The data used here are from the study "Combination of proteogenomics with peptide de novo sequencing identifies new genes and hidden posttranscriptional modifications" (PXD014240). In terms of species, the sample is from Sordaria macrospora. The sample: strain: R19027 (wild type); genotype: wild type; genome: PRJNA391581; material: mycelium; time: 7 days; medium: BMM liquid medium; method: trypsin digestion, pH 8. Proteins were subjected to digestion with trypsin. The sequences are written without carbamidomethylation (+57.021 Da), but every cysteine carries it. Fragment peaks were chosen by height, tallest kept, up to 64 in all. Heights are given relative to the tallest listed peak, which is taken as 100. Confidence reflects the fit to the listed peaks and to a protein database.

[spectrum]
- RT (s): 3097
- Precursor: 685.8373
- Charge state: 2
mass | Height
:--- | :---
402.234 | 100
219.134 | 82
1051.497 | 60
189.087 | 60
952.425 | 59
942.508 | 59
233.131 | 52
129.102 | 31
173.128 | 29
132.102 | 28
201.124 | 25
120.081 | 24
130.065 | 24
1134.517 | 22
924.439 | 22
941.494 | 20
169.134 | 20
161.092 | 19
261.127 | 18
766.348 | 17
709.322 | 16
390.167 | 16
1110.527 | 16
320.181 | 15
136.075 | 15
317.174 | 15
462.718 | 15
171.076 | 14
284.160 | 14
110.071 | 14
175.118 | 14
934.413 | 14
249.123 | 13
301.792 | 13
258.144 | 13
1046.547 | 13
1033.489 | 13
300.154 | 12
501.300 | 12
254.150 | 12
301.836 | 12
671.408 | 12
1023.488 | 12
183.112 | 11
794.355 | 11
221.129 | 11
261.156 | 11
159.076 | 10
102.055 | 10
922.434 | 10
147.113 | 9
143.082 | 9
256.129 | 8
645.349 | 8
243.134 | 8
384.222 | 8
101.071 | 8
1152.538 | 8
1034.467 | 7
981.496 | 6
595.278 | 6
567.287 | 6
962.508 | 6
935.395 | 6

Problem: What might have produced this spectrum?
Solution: M[Oxidation]IEYM[Oxidation]GLVPGTK, 0.99

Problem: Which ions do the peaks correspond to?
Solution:
402.234,y4+
233.131,a2+
129.102,y1-H2O+
261.127,b2+
390.167,b3+
136.075,imm Y
1046.547,y10-CH4SO+
501.300,y5+
671.408,y7+
102.055,imm E
147.113,y1+
384.222,y4-H2O+

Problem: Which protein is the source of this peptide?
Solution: 3-isopropylmalate dehydratase (SMACR_01760, A0A8S8ZY95), residues 336 to 347.

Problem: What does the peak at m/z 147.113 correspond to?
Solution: The signal at m/z 147.113 corresponds to y1+, namely the last residue (K), charge 1+.

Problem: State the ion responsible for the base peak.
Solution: It is y4+ at m/z 402.234: the last 4 residues (PGTK), charge 1+.

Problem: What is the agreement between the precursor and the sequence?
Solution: m/z calculated: 685.8384. Resulting error: -1.5 ppm.